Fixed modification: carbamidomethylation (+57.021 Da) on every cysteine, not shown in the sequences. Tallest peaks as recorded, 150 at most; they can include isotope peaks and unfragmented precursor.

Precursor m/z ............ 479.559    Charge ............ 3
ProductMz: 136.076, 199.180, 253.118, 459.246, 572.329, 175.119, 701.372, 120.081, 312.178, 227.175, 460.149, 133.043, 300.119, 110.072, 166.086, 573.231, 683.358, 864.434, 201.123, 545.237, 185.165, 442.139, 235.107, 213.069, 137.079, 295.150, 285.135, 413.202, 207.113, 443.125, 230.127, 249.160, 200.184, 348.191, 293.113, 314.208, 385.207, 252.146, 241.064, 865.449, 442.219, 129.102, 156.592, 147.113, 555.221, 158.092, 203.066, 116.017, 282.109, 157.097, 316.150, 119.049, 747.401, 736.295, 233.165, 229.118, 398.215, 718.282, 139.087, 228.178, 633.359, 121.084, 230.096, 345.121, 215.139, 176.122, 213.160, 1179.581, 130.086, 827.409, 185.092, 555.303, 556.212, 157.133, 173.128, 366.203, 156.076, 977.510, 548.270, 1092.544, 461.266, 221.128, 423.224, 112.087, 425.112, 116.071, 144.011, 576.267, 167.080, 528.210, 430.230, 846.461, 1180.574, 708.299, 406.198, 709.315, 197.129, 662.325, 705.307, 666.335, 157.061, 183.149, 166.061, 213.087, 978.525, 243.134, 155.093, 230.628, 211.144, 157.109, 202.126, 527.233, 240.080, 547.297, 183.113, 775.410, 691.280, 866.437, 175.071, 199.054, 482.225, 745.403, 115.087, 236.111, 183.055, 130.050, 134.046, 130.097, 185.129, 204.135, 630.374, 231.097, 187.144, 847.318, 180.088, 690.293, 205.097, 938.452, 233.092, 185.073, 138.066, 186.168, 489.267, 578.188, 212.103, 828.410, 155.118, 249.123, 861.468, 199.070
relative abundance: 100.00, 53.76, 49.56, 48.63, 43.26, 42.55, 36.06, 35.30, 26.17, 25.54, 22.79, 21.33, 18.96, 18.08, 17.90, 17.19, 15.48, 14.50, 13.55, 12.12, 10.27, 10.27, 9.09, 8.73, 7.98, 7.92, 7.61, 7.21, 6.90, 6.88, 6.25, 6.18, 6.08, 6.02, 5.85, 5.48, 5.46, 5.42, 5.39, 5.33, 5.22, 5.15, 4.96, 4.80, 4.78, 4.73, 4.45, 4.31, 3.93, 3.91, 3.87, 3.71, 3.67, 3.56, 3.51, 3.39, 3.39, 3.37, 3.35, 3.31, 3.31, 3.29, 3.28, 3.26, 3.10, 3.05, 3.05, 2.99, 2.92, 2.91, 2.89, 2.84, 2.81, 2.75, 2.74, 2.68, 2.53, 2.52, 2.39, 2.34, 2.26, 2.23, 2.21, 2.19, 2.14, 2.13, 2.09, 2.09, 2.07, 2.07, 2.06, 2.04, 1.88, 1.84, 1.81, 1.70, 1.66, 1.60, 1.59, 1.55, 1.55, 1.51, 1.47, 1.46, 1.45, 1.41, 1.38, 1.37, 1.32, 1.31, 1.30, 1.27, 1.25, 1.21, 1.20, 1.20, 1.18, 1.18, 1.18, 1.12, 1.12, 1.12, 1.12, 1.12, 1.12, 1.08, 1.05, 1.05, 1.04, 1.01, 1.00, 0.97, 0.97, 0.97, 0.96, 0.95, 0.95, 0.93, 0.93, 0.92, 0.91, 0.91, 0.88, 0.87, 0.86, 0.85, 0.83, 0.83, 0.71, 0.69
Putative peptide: CPSDLYELFHR (confidence 99%)
Elemental formula: C64H93N17O19S; Cleavages seen: 9 of 10; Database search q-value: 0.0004; Order taken from the database: C1-P2
Annotated peaks:
175.119,y1
312.178,y2
156.592,y2²⁺
459.246,y3
230.127,y3²⁺
572.329,y4
701.372,y5
864.434,y6
977.510,y7
489.267,y7²⁺
1092.544,y8
1179.581,y9
345.121,b3
460.149,b4
573.231,b5
736.295,b6
157.109,y1-H2O
158.092,y1-NH3
295.150,y2-NH3
442.219,y3-NH3
555.303,y4-NH3
683.358,y5-H2O
240.080,b2-H2O
442.139,b4-H2O
555.221,b5-H2O
718.282,b6-H2O
133.043,a1
230.096,a2
545.237,a5
708.299,a6
157.097,int PS-CO
167.080,int PS-H2O
175.071,int SD-CO
185.092,int PS
201.123,int DL-CO
203.066,int SD
215.139,int EL-CO
229.118,int DL
243.134,int EL
282.109,int PSD-H2O
285.135,int FH
293.113,int YE
300.119,int PSD
316.150,int SDL
398.215,int LFH
406.198,int LYE
413.202,int PSDL
576.267,int PSDLY
705.307,int PSDLYE
110.072,immonium H
112.087,immonium R-NH3
120.081,immonium F
136.076,immonium Y
121.084,immonium F M+1
134.046,a1 M+1
137.079,immonium Y M+1
176.122,y1 M+1
202.126,int DL-CO M+1
230.628,y3²⁺ M+1
231.097,a2 M+1
1180.574,y9 M+1

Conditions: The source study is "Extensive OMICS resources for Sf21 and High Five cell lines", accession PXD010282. Organisms in this study: Spodoptera frugiperda and Trichoplusia ni. The sample: strain: Sf21; material: cells; extract: tryptic peptides, high pH reversed-phase prefractionated; method: MaxQuant Andromeda peak list, HCD FTMS. The sample was digested using trypsin. These are deconvoluted peaks, so an ion of higher charge, the precursor included, can appear at its 1+ m/z.